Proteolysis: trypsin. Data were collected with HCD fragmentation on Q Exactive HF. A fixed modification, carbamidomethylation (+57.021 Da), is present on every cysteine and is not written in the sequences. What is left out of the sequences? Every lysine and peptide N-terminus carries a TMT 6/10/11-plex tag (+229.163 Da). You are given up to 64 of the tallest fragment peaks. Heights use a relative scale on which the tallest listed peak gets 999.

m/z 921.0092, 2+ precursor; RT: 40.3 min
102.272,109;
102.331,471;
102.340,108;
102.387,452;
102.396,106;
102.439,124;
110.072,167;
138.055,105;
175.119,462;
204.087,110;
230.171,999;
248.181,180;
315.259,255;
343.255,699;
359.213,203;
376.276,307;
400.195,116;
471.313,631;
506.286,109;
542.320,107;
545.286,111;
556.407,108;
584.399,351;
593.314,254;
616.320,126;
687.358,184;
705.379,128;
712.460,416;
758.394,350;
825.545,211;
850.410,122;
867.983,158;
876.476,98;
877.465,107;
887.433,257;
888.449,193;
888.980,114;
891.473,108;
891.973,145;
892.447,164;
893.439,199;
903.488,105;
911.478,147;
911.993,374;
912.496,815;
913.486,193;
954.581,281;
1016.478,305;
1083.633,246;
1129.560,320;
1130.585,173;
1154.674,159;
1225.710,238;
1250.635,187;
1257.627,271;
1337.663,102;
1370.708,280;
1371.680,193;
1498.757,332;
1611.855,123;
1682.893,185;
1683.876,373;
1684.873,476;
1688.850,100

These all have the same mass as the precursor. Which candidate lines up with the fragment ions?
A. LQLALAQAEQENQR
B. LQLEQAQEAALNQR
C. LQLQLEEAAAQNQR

LQLQLEEAAAQNQR (C).

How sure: 99%
Matched peaks: 175.119: y1 | 230.171: whole tag | 315.259: a1 | 343.255: b1 | 400.195: y3-NH3 | 471.313: b2 | 545.286: y4 | 556.407: a3 | 584.399: b3 | 616.320: y5 | 687.358: y6 | 712.460: b4 | 758.394: y7 | 825.545: b5 | 887.433: y8 | 911.993: parent-H2O++ | 912.496: parent-NH3++ | 954.581: b6 | 1016.478: y9 | 1083.633: b7 | 1129.560: y10 | 1154.674: b8 | 1225.710: b9 | 1257.627: y11 | 1370.708: y12 | 1498.757: y13